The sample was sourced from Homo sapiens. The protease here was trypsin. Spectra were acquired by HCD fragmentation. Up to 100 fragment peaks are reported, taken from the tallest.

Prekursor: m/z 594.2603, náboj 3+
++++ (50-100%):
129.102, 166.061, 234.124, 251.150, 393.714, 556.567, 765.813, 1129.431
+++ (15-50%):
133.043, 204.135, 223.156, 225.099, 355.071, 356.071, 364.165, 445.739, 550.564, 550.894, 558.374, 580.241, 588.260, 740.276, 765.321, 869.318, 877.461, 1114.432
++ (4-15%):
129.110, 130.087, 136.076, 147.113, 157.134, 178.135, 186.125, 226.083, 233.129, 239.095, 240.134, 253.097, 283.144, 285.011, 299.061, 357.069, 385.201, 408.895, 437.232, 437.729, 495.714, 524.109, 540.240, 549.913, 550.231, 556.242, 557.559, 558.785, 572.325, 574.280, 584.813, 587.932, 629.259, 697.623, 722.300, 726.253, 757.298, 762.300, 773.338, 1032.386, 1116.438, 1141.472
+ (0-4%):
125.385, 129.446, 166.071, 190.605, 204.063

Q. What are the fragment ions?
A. 147.113 y1, 204.135 y2, 364.165 y3, 580.241 y5, 740.276 y6, 869.318 y7, 1032.386 y8, 1129.431 y9, 629.259 y10 2+, 722.300 y12 2+, 765.813 y13 2+, 556.567 y14 3+, 251.150 b2, 129.102 y1-H2O, 130.087 y1-NH3, 186.125 y2-H2O, 757.298 y13-NH3 2+, 223.156 a2, 588.260 parent-H2O 3+, 133.043 imm(C(cam)), 136.076 imm(Y)

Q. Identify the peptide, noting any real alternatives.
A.
* IHSGEKPYEC[Carbamidomethyl]SEC[Carbamidomethyl]GK (confidence 90%)